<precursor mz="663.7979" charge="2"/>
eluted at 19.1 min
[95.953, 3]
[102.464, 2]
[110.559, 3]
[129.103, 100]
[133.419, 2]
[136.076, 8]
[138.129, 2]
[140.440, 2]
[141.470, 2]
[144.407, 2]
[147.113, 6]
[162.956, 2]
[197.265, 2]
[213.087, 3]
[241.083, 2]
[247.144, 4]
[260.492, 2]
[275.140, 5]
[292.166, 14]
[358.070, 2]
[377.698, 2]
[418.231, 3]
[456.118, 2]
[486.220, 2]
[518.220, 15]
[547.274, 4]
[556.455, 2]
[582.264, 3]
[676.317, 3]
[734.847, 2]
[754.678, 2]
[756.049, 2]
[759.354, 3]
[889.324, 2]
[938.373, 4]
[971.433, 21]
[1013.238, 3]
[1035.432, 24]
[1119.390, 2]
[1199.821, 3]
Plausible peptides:
1. YKPDM(ox)EEEAAK [99%]
PTMs: oxidation on M5 | Molecular formula: C56H87N13O22S | Calculated monoisotopic mass: 1325.5809 Da | Precursor error: +0.2 ppm | Share of listed intensity explained: 78% | Protein: Proteasome subunit beta (PSMB7, A0A671XMX3) | Protein's organism: Sparus aurata | Precursor neutral mass: 1325.581 Da | Residues whose order the peaks leave open: D4-M5, E8-A10
Ion assignments:
[95.953, 3] [unassigned]
[102.464, 2] [unassigned]
[110.559, 3] [unassigned]
[129.103, 100] [y1-H2O]
[133.419, 2] [unassigned]
[136.076, 8] [imm Y]
[138.129, 2] [unassigned]
[140.440, 2] [unassigned]
[141.470, 2] [unassigned]
[144.407, 2] [unassigned]
[147.113, 6] [y1]
[162.956, 2] [unassigned]
[197.265, 2] [unassigned]
[213.087, 3] [unassigned]
[241.083, 2] [unassigned]
[247.144, 4] [unassigned]
[260.492, 2] [unassigned]
[275.140, 5] [b2-NH3]
[292.166, 14] [b2]
[358.070, 2] [unassigned]
[377.698, 2] [unassigned]
[418.231, 3] [y4]
[456.118, 2] [unassigned]
[486.220, 2] [y9-CH4SO(2+)]
[518.220, 15] [y9(2+)]
[547.274, 4] [y5]
[556.455, 2] [unassigned]
[582.264, 3] [y10(2+)]
[676.317, 3] [y6]
[734.847, 2] [unassigned]
[754.678, 2] [unassigned]
[756.049, 2] [unassigned]
[759.354, 3] [y7-CH4SO]
[889.324, 2] [unassigned]
[938.373, 4] [y8]
[971.433, 21] [y9-CH4SO]
[1013.238, 3] [unassigned]
[1035.432, 24] [y9]
[1119.390, 2] [unassigned]
[1199.821, 3] [unassigned]

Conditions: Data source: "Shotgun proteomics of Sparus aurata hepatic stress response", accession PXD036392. Sample: Sparus aurata. Protein cleavage by trypsin. What were the spectra measured on? Q Exactive.